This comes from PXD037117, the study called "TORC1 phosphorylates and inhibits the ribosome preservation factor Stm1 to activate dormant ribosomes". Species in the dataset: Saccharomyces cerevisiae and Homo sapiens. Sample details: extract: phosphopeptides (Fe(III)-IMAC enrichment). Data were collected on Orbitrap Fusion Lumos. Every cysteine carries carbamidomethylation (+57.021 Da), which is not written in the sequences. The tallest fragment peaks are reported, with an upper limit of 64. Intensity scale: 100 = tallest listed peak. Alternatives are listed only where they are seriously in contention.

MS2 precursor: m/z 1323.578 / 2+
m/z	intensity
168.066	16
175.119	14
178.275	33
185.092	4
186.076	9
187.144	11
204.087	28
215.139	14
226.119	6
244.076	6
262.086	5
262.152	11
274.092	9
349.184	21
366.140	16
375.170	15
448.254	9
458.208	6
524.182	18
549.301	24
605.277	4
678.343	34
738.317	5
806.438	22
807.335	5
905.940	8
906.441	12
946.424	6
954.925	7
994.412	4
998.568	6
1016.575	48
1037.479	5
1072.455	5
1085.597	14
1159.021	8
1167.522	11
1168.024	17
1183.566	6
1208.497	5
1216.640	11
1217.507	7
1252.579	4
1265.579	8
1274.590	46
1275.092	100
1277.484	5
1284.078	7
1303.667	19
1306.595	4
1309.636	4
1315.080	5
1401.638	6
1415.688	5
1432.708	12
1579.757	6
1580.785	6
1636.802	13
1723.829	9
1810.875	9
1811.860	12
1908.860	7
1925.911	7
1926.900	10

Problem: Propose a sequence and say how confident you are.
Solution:
1. TICTFDSSGFESMS[+79.9663]PIKETVSSR - secure, 99%

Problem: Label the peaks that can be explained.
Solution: 175.119 is y1 | 262.152 is y2 | 349.184 is y3 | 448.254 is y4 | 549.301 is y5 | 678.343 is y6 | 806.438 is y7 | 1016.575 is y9 | 1183.566 is y10 | 1401.638 is y12 | 1908.860 is y17 | 954.925 is y17(2+) | 215.139 is b2 | 375.170 is b3 | 738.317 is b6 | 998.568 is y9-H2O | 1085.597 is y10-H3PO4 | 1216.640 is y11-H3PO4 | 1303.667 is y12-H3PO4 | 1432.708 is y13-H3PO4 | 1636.802 is y15-H3PO4 | 1723.829 is y16-H3PO4 | 1810.875 is y17-H3PO4 | 905.940 is y17-H3PO4(2+) | 1167.522 is y21-H3PO4(2+) | 458.208 is b4-H2O | 605.277 is b5-H2O | 807.335 is b7-H2O | 187.144 is a2 | 1274.590 is p-H3PO4(2+) | 244.076 is int(CT-H2O) | 262.086 is int(CT) | 524.182 is int(CTFD) | 906.441 is y17-H3PO4(2+) iso1 | 1168.024 is y21-H3PO4(2+) iso1 | 1275.092 is p-H3PO4(2+) iso1 | 1811.860 is y17-H3PO4 iso1

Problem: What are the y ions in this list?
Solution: y1, y2, y3, y4, y5, y6, y7, y9, y10, y12 and y17.